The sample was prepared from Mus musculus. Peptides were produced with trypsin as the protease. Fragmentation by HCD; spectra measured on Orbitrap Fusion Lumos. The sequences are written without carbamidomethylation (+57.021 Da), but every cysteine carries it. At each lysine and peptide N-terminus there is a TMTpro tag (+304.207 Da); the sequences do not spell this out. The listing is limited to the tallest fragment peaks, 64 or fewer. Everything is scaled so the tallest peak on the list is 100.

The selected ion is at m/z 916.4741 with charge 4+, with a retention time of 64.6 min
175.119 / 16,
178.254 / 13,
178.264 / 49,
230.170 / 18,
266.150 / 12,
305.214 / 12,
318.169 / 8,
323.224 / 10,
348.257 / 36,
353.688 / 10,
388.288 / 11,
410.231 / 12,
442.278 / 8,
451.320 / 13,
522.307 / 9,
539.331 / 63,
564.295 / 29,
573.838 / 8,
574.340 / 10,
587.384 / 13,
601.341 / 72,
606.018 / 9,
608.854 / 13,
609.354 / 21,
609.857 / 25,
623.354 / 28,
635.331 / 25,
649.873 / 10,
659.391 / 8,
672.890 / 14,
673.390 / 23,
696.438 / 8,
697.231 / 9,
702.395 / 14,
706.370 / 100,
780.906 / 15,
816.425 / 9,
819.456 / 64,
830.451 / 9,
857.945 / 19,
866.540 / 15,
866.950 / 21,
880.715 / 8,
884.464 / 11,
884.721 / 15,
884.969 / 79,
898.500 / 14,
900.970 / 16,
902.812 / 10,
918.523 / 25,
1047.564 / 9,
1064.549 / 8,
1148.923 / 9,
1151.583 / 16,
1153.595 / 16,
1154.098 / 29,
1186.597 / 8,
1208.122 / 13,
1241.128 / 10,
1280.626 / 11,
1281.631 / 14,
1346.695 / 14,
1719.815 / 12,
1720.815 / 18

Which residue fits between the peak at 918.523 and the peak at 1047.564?
The residue matching the gap of 129.041 is glutamate (E), residue mass 129.043.

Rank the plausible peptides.
SGDAAIVEM(ox)VPGKPM(ox)CVESFSQYPPLGR (prob. 98%)

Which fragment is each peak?
b(5) at 706.370 | b(6) at 819.456 | y(5) at 539.331 | b(3) at 564.295 | b(4) at 635.331 | b(7) at 918.523 | y(15)-CH4SO+i at 1720.815 | y(1) at 175.119 | y(10) at 1151.583 | y(6) at 702.395 | y(11)+i at 1281.631 | PGK internal at 587.384 | y(15)-CH4SO at 1719.815 | cleaved tag at 305.214 | y(11) at 1280.626 | y(7) at 830.451 | y(5)-NH3 at 522.307 | b(8) at 1047.564 | y(9) at 1064.549 | y(4) at 442.278

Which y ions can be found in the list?
y1, y4, y5, y6, y7, y9, y10 and y11.

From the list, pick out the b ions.
b3, b4, b5, b6, b7 and b8.